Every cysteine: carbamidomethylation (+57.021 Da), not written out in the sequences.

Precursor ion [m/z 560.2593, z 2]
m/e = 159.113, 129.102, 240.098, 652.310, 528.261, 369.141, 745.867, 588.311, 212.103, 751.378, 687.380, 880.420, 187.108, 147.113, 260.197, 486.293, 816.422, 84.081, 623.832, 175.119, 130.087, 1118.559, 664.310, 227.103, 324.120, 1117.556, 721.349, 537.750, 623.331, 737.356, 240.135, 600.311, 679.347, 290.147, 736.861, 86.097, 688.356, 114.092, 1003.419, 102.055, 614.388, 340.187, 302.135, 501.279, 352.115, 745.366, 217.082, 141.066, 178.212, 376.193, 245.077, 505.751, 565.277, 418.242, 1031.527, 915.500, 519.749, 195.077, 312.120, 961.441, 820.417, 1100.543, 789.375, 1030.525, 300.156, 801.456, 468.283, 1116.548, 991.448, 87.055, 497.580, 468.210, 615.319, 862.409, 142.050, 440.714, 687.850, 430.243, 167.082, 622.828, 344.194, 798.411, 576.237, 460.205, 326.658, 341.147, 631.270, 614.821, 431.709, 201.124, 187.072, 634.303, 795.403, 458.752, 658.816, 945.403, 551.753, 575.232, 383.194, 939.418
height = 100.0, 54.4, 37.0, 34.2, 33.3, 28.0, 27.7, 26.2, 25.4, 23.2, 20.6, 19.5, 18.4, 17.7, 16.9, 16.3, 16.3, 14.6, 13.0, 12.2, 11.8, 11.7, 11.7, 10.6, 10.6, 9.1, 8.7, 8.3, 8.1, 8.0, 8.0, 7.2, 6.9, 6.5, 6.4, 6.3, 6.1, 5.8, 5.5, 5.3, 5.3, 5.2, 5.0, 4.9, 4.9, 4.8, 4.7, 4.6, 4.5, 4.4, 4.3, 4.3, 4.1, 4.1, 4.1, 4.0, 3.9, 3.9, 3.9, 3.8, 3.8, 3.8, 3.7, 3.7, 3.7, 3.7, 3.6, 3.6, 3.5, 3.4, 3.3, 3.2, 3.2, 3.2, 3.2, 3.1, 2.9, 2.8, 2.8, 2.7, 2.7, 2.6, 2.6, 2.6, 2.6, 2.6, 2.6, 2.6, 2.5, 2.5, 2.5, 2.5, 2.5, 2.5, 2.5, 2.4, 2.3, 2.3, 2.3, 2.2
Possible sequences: no reliable match
Precursor neutral mass: 1118.504 Da

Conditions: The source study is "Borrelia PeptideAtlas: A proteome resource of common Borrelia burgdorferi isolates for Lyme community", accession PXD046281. In terms of species, the sample is from Borreliella burgdorferi. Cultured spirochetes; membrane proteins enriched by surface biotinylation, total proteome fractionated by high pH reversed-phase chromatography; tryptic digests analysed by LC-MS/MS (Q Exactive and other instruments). Sample conditions: run type: fraction series; strain: B31-5A4; extract: total proteome, high pH reversed-phase fractionation; fraction: fraction 5.